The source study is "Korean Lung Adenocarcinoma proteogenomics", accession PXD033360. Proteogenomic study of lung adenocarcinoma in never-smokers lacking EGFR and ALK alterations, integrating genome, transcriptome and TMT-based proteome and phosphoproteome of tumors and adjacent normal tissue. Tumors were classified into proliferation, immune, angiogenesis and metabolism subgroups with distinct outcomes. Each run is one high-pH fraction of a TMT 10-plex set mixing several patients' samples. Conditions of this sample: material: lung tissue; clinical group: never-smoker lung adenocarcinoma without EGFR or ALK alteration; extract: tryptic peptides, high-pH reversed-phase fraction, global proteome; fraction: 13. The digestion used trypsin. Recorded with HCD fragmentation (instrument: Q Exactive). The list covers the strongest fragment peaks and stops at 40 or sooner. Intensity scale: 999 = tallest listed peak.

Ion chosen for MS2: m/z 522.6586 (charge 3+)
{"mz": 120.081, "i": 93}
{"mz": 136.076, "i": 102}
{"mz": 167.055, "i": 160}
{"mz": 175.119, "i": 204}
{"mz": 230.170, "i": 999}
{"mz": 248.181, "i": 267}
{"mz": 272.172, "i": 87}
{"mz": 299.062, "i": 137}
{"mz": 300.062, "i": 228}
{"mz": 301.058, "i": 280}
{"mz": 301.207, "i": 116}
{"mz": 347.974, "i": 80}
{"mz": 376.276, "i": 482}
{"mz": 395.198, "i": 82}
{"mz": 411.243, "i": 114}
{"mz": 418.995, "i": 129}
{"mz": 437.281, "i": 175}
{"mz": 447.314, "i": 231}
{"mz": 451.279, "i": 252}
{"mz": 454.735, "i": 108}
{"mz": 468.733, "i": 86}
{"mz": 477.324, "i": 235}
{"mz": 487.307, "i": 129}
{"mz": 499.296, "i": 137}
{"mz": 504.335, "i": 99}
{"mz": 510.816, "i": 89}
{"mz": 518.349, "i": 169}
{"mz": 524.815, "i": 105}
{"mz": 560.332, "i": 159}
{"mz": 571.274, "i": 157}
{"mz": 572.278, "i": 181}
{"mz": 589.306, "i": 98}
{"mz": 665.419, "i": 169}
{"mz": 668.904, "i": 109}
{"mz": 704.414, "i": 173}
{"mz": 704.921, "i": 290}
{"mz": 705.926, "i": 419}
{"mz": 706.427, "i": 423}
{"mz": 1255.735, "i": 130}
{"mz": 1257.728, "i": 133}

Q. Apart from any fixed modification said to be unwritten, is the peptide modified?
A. Yes (a TMT 6/10/11-plex tag on the N-terminus, a TMT 6/10/11-plex tag on K2 and a TMT 6/10/11-plex tag on K8).

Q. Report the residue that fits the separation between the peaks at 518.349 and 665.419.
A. The gap amounts to 147.070; the matching residue is phenylalanine (F) at residue mass 147.068.

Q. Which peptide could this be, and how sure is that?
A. [TMT6plex]-AK[TMT6plex]NEFAAK[TMT6plex]
Chance of being right: 99%

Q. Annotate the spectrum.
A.
120.08  F immonium
230.17  tag ion
301.21  b_1
376.28  y_1
447.31  y_2
451.28  b_4(2+)
518.35  y_3
524.82  b_5(2+)
560.33  b_6(2+)
665.42  y_4

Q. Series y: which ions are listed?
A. y1, y2, y3 and y4.

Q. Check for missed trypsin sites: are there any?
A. 1; cleavage was missed after K2.

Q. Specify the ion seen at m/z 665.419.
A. m/z 665.419 is y_4: the last 4 residues (FAAK), charge 1+.

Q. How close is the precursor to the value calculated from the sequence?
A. The theoretical m/z is 522.6588, which gives an error of -0.4 ppm.